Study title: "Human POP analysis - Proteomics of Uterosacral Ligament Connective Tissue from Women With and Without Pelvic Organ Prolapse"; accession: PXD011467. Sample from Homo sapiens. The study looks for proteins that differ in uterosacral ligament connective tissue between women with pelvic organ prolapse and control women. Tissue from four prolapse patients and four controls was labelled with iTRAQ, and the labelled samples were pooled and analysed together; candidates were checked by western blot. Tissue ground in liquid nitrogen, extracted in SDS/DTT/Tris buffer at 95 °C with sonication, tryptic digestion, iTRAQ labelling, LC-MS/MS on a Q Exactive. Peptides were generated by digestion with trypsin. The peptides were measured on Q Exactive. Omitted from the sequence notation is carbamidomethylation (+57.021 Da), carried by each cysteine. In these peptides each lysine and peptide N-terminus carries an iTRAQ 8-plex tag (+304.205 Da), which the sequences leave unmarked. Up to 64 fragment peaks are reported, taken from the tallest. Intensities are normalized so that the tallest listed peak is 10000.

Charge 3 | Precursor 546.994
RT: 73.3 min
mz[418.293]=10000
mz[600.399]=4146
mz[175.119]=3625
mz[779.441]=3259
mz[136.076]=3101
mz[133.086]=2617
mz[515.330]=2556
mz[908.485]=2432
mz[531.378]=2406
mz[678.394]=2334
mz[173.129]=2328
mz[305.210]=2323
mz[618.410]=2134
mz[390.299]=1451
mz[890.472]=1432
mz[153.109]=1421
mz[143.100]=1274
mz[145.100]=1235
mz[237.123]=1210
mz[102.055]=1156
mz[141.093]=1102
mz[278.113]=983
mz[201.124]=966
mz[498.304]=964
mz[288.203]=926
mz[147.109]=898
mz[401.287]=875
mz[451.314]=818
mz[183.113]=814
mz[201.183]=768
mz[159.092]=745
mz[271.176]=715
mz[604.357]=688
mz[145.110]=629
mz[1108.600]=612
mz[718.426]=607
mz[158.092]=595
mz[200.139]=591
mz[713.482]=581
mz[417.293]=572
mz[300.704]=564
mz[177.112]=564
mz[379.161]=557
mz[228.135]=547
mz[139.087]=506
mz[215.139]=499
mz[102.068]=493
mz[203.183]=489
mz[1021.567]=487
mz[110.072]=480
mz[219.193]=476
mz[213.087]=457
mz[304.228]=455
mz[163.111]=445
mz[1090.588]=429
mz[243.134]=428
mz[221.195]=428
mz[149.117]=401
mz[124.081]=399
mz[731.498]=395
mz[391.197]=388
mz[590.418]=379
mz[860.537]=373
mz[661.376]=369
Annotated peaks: 175.119 -> y1 +R | 288.203 -> y2 +L | 401.287 -> y3 +L | 515.330 -> y4 +N | 678.394 -> y5 +Y | 779.441 -> y6 +T | 908.485 -> y7 +E | 1021.567 -> y8 +L | 1108.600 -> y9 +S | 418.293 -> b1 +I | 531.378 -> b2 +I | 618.410 -> b3 +S | 731.498 -> b4 +L | 860.537 -> b5 +E | 158.092 -> y1-NH3 | 271.176 -> y2-NH3 | 498.304 -> y4-NH3 | 890.472 -> y7-H2O | 1090.588 -> y9-H2O | 600.399 -> b3-H2O | 713.482 -> b4-H2O | 390.299 -> a1 | 590.418 -> a3 | 173.129 -> int IS-CO | 183.113 -> int IS-H2O | 200.139 -> int NL-CO | 201.124 -> int IS | 215.139 -> int LE-CO | 228.135 -> int NL | 243.134 -> int LE | 278.113 -> int YN | 379.161 -> int TYN | 391.197 -> int YNL | 102.055 -> imm. E | 136.076 -> imm. Y
Best hit: IISLETYNLLR
Confidence in the match: 99%
Also possible: none close
Elemental formula: C68[13C]7H127N18[15N]O21; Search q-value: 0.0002; Source protein: Plectin (PLEC, Q15149); Protein positions: 3794-3804; Order not fixed by the main ion series: none